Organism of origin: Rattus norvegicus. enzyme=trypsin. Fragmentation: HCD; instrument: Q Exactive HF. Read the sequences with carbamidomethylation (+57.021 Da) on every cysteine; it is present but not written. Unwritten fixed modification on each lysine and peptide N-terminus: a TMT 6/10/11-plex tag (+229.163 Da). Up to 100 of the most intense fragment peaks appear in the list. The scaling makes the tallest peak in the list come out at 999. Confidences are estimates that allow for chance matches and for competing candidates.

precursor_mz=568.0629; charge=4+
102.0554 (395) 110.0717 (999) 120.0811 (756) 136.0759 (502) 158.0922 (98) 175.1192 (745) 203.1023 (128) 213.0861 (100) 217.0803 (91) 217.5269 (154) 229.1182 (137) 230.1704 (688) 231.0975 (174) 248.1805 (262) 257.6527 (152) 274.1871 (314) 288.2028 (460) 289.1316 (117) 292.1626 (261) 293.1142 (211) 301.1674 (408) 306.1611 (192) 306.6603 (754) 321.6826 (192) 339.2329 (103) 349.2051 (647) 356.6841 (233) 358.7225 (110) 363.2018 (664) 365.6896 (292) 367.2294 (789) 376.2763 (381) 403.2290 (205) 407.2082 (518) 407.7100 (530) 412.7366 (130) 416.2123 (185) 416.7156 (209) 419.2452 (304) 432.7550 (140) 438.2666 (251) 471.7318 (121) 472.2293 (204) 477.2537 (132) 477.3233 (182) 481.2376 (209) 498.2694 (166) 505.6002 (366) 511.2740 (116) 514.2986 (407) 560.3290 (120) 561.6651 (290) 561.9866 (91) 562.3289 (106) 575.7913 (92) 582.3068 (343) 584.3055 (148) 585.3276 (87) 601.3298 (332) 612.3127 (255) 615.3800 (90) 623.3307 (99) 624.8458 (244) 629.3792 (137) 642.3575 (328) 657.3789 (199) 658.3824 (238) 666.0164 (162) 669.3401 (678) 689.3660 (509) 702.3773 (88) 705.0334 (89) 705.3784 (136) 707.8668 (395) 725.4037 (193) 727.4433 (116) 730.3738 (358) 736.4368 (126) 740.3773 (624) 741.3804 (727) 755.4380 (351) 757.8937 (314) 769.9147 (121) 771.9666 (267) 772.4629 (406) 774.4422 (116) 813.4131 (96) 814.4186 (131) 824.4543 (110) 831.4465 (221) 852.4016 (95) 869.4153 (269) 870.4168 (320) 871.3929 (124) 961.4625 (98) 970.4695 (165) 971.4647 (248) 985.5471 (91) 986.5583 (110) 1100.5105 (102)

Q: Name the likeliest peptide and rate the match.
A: AHFGIHEEMLKDEVR
Confidence: almost certain

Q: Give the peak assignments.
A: 110.0717: imm. H; 120.0811: imm. F; 175.1192: y1; 230.1704: cleaved tag; 689.3660: y9^2; 102.0554: imm. E; 505.6002: y10^3; 755.4380: b5; 642.3575: b4; 274.1871: y2; 757.8937: y10^2; 438.2666: b2; 624.8458: y8^2; 403.2290: y3; 321.6826: b4^2; 666.0164: b13^3; 560.3290: y7^2; 511.2740: b7^2; 727.4433: a5; 158.0922: y1-17; 575.7913: b8^2; 585.3276: b3

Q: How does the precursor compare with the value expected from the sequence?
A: +5.9 ppm, based on a calculated m/z of 568.0595.